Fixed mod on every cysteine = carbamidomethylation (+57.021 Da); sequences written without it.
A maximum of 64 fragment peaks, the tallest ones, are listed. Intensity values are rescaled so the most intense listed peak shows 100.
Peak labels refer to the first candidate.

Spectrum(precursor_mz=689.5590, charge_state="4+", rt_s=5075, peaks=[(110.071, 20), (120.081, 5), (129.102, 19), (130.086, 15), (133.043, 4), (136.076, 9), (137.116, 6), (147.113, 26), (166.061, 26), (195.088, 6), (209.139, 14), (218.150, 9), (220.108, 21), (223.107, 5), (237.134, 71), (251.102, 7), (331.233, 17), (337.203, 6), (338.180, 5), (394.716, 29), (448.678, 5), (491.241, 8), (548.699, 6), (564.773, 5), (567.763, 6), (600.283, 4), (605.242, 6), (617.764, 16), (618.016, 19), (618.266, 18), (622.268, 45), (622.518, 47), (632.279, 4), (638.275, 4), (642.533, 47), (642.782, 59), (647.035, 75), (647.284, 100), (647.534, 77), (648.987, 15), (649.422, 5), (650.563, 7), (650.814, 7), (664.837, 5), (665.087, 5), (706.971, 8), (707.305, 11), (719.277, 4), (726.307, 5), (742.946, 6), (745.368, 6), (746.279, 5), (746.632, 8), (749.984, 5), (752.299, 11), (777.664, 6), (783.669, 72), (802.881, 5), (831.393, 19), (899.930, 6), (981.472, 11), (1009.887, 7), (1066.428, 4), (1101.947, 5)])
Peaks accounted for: {"147.11": "y1 +K", "218.15": "y2 +A", "331.23": "y3 +L", "337.20": "y6^2 +RAD", "394.72": "y7^2 +D", "567.76": "y10^2 +CAD", "632.28": "y11^2 +E", "745.37": "y13^2 +LL", "802.88": "y14^2 +D", "831.39": "y15^2 +G", "899.93": "y16^2 +H", "600.28": "y16^3", "706.97": "y18^3 +CC", "749.98": "y19^3 +E", "783.67": "y20^3 +T", "622.27": "y21^4 +H", "647.04": "y22^4 +V", "618.27": "b15^3", "129.10": "y1-H2O", "130.09": "y1-NH3", "338.18": "int(VHT)", "110.07": "immonium H", "133.04": "immonium C(cam)", "622.52": "y21^4 isotope", "647.28": "y22^4 isotope", "647.53": "y22^4 2nd isotope", "707.31": "y18^3 isotope"}
Putative peptide: [Acetyl]-KVHTECCHGDLLECADDRADLAK
Conf.: 0.90
Molecular formula: C111H179N35O41S3
Cleavages seen: 17 of 22
Species: Homo sapiens

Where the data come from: The material is from Homo sapiens. Conditions of this sample: material: prostate tissue, FFPE radical prostatectomy; extract: whole cell protein extract, FASP digest; method: super-SILAC spike-in, SAX fractionation, Q Exactive. MS/MS fragmentation: HCD.